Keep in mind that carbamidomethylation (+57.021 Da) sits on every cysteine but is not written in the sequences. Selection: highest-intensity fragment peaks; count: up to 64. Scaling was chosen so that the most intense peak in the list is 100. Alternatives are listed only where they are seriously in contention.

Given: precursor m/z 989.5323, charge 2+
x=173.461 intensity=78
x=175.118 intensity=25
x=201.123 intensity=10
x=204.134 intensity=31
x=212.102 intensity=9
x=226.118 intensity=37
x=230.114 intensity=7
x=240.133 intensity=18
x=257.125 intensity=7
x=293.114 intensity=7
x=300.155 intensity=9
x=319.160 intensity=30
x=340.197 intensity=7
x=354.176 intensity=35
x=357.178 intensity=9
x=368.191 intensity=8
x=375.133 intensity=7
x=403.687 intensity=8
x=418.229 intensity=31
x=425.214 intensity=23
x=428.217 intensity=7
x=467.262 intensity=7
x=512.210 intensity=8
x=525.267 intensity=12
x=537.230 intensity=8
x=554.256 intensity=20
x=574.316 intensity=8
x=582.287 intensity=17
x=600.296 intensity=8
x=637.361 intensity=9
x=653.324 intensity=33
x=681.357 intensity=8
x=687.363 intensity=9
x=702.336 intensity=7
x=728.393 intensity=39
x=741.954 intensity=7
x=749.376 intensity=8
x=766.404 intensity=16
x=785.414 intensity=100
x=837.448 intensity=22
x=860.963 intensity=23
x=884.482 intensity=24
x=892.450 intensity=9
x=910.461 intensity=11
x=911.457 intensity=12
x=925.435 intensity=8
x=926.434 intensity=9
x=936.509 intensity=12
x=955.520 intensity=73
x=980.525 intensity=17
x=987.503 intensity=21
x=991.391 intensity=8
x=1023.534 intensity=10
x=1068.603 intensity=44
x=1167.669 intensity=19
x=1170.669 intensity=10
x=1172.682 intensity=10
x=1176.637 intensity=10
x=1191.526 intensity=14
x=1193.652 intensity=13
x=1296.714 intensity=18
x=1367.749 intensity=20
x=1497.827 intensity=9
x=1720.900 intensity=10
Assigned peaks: y_9 (785.414) | y_11 (955.520) | y_12 (1068.603) | y_8 (728.393) | internal PQ (226.118) | internal PQQ (354.176) | internal PQQAEV (653.324) | y_2 (204.134) | y_4 (418.229) | y_3 (319.160) | y_10 (884.482) | y_18(2+) (860.963) | internal PQQA (425.214) | internal PQQAE (554.256) | y_15 (1367.749) | y_13 (1167.669) | b_2-18 (240.133) | y_14 (1296.714) | parent-18(2+) (980.525) | b_11 (1193.652) | internal PGGVVD (525.267) | b_8 13C (911.457) | b_8 (910.461) | internal GPG (212.102) | b_8-18 (892.450) | internal AEV (300.155) | y_6 (574.316) | internal QQ (257.125)
Top candidate: EKPQQAEVIAVGPGGVVDGK, 0.99
PTMs: none; Molecular formula: C86H144N24O29; Precursor mass error: -1.5 ppm; Cleavages seen: 13 of 19; Precursor neutral mass: 1977.050 Da; Stretches of unproven order: E1-K2, P3-Q5, P13-G14, G15-V16, G19-K20

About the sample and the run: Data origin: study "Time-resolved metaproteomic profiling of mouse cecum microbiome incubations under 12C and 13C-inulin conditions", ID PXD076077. The digestion used trypsin. Fragmentation by HCD; spectra measured on Orbitrap Fusion.